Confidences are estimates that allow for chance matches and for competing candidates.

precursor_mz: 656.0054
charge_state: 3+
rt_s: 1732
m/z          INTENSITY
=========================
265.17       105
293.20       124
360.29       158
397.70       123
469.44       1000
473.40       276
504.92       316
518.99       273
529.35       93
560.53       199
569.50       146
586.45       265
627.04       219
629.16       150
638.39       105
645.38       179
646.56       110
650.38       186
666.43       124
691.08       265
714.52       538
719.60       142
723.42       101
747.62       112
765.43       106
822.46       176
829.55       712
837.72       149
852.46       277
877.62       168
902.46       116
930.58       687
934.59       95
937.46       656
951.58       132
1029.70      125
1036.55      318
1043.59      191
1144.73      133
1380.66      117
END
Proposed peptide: YEVHHGVDVTDGAIIAAAK 99%
Calculated monoisotopic mass: 1964.9956 Da
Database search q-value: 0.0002
Stretches of unproven order: Y1-E2, V3-H4, G12-A13, A16-K19
Labelled peaks:
* 265.17 = a2 or b4²⁺
* 293.20 = b2
* 360.29 = y4
* 469.44 = b8²⁺
* 473.40 = y5
* 518.99 = b9²⁺
* 529.35 = b4
* 560.53 = b10-H2O²⁺
* 569.50 = b10²⁺
* 586.45 = y6
* 627.04 = b11²⁺
* 638.39 = a5
* 650.38 = precursor-H2O³⁺
* 666.43 = b5
* 691.08 = b13²⁺
* 714.52 = y8
* 719.60 = y15²⁺
* 723.42 = b6
* 747.62 = b14²⁺
* 822.46 = b7
* 829.55 = y9
* 837.72 = y17²⁺
* 930.58 = y10
* 937.46 = b8
* 1029.70 = y11
* 1036.55 = b9
* 1144.73 = y12
* 1380.66 = b13

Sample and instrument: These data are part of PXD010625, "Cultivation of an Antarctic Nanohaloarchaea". Recorded for this sample: run type: fraction series; organism: Candidatus Nanohaloarchaeum antarcticus with Halorubrum lacusprofundi (enrichment co-culture); material: cells (whole cell protein extract); extract: SDS-PAGE gel slice, in-gel trypsin digest; fraction: gel slice 95-175 kDa. Peptides were generated by digestion with trypsin. Note that the instrument was Orbitrap Fusion Lumos. Fragment tolerance: 0.5 m/z.